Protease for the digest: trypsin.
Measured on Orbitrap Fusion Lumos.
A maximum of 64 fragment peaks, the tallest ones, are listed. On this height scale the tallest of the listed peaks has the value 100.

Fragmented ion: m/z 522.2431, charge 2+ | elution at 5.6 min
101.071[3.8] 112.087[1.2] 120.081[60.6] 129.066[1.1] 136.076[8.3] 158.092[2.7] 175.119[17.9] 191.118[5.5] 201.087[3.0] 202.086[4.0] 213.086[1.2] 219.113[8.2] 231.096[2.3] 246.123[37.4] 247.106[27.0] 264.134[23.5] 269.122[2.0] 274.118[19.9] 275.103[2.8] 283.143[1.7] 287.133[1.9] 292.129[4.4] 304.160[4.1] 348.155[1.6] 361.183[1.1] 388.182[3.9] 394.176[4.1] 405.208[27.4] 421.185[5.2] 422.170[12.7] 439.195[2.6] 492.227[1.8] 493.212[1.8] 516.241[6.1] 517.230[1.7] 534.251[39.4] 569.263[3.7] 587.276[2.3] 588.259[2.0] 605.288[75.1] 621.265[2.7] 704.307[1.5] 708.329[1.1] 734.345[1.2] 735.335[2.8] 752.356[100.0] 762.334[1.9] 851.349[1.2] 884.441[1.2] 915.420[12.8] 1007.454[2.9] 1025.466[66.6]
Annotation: 175.119 y1 +R, 304.160 y2 +E, 405.208 y3 +T, 534.251 y4 +E, 605.288 y5 +A, 752.356 y6 +F, 915.420 y7 +Y, 292.129 b2 +QY, 439.195 b3 +F, 158.092 y1-NH3, 287.133 y2-NH3, 388.182 y3-NH3, 516.241 y4-H2O, 587.276 y5-H2O, 588.259 y5-NH3, 734.345 y6-H2O, 735.335 y6-NH3, 274.118 b2-H2O, 275.103 b2-NH3, 421.185 b3-H2O, 422.170 b3-NH3, 492.227 b4-H2O, 493.212 b4-NH3, 621.265 b5-H2O, 851.349 b7-H2O, 101.071 a1, 264.134 a2, 191.118 int(FA-CO), 201.087 int(AE), 213.086 int(ET-H2O), 219.113 int(FA), 231.096 int(ET), 348.155 int(FAE), 112.087 imm(R-NH3), 120.081 imm(F), 136.076 imm(Y)
Best hit: QYFAETER (very strong)
PTMs: none
Elemental formula: C46H66N12O16
Calculated monoisotopic mass: 1042.4720 Da
Precursor error: -0.3 ppm
Matched intensity: 75%
Cleavages seen: 7 of 7
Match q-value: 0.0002
Measured neutral mass: 1042.472 Da
Residues the ladder does not order: none